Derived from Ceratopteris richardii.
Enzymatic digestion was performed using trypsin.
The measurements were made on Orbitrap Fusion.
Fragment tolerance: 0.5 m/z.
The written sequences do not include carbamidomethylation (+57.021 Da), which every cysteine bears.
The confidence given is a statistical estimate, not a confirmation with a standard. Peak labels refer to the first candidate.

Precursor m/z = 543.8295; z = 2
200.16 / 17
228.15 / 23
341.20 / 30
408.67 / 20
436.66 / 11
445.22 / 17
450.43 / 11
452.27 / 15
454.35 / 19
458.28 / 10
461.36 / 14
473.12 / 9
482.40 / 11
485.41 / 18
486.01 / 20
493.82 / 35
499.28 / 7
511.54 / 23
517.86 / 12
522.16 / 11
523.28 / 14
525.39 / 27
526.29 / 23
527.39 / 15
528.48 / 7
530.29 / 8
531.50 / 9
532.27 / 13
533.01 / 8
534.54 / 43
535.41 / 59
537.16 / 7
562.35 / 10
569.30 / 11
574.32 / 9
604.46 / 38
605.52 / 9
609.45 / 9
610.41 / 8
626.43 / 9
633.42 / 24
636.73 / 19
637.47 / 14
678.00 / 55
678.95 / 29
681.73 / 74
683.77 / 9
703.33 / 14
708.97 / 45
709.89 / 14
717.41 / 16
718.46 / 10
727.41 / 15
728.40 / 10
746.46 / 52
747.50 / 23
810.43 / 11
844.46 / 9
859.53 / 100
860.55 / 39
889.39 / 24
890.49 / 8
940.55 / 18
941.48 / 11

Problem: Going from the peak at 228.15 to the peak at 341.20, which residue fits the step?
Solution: The two peaks differ by 113.05; this matches leucine or isoleucine (L/I), residue mass 113.08.

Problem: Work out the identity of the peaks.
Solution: y5 461.36, y6 +T 562.35, y7 +A 633.42, y8 +I 746.46, y9 +I 859.53, b2 +NI 228.15, b3 +I 341.20, b4 +I 454.35, b5 +A 525.39, b6 +T 626.43, b10 940.55, a2 200.16, prec-H2O++ 534.54, y8 isotope 747.50, y9 isotope 860.55, b10 isotope 941.48

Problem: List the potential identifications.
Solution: NIIIATGSAVK
Confidence in the match: confident, 99%
Also possible: none